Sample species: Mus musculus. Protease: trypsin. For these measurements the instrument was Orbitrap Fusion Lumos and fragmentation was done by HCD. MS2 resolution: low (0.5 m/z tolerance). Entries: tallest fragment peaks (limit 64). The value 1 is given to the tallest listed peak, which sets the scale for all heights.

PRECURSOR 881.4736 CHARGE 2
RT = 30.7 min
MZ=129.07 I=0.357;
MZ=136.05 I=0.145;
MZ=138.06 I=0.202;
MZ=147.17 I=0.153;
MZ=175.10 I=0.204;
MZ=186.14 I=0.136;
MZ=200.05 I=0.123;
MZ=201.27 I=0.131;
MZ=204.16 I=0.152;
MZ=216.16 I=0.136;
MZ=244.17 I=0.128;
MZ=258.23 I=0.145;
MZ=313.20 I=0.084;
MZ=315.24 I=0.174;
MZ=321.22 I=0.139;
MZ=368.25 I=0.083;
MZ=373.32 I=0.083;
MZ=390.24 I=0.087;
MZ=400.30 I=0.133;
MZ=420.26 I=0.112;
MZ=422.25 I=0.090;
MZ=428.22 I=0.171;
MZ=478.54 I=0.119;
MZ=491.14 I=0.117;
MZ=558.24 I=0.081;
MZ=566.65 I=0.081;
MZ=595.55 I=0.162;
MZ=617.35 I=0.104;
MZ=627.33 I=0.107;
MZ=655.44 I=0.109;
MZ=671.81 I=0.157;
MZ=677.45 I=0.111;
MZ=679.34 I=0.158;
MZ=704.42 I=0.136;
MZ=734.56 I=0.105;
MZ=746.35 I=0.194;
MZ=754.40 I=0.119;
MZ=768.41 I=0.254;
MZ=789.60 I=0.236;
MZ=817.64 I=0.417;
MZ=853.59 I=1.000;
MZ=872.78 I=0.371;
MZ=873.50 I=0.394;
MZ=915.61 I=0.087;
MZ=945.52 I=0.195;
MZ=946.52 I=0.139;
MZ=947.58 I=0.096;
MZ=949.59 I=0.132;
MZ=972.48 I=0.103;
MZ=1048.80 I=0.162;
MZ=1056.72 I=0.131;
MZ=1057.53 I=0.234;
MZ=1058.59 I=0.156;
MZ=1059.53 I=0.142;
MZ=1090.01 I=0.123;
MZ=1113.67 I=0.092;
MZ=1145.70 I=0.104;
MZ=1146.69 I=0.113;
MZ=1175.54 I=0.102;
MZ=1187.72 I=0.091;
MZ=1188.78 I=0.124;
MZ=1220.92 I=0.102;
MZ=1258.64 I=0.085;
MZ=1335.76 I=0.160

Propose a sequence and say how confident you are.
1. KGEIFELKAELNNEK (confident)

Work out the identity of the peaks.
129.07: y1-18; 147.17: y1; 186.14: b2; 315.24: b3; 390.24: y3; 400.30: a4; 428.22: b4; 558.24: b5-17; 617.35: y5; 704.42: b6; 746.35: y6; 872.78: prec-18^2+; 945.52: y8 or b8; 1058.59: y9; 1145.70: b10; 1187.72: y10; 1258.64: b11

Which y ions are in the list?
y1, y3, y5, y6, y9 and y10.

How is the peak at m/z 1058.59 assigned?
The signal at m/z 1058.59 corresponds to y9, namely the last 9 residues (LKAELNNEK), charge 1+.

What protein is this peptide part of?
AP-2 complex subunit beta (Ap2b1, Q9DBG3), residues 12 to 26.